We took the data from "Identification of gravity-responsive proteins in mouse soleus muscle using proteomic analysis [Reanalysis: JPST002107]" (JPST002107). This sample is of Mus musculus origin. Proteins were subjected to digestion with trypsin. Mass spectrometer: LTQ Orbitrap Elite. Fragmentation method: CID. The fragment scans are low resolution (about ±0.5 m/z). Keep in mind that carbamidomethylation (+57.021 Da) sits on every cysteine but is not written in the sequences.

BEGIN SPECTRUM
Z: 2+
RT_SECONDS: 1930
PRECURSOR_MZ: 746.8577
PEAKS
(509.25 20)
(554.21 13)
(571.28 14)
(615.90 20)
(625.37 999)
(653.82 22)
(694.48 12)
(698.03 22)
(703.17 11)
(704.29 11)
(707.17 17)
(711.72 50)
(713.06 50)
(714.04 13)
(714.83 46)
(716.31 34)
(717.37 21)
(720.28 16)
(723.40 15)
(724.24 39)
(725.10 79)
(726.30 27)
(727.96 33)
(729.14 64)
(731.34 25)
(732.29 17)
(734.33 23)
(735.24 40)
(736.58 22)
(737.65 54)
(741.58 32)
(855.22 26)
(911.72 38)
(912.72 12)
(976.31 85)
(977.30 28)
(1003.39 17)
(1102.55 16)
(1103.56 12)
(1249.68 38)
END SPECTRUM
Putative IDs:
1) M[+15.9949]N[+0.9840]KVNYSESLYK - 0.15
2) M[+15.9949]NKVNYSESLYK via the M+1 peak - 0.10
Ions assigned under the best match: y10++ = 615.90